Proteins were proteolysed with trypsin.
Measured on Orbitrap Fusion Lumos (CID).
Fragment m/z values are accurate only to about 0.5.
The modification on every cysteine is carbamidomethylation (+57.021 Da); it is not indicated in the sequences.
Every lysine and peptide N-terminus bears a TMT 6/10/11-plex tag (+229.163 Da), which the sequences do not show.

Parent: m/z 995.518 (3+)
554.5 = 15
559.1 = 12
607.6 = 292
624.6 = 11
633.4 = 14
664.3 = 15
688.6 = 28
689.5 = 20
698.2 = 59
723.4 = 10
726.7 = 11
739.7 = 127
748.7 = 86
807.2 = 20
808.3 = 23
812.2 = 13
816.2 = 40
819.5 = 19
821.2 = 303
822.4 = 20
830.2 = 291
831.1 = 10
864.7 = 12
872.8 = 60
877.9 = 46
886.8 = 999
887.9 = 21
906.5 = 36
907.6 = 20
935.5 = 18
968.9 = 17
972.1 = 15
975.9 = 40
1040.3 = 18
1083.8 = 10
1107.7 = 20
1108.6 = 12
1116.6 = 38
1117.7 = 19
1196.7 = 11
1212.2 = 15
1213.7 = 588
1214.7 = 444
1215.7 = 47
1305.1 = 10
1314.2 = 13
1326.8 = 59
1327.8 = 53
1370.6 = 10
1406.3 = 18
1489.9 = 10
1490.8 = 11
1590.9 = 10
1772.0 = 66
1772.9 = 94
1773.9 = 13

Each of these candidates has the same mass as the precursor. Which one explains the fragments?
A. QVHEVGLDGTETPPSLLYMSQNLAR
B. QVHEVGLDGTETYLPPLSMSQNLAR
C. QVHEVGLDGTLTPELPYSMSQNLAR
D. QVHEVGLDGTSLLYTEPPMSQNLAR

Best fit: B
b and y ions matched to peaks: 14 for A, 25 for B, 13 for C and 11 for D.

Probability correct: 0.99
Fragment annotation:
m/z 886.8: b14^2
m/z 1213.7: y11
m/z 1214.7: y11 isotope
m/z 821.2: b13-18^2
m/z 607.6: y11^2
m/z 830.2: b13^2
m/z 739.7: b12-18^2
m/z 748.7: b12^2
m/z 1772.0: b14
m/z 698.2: b11^2
m/z 1326.8: y12
m/z 1327.8: y12 isotope
m/z 1116.6: y10
m/z 906.5: y8
m/z 688.6: y6
m/z 1107.7: b8
m/z 907.6: y8 isotope
m/z 1117.7: y10 isotope
m/z 1108.6: b8 isotope
m/z 1590.9: y14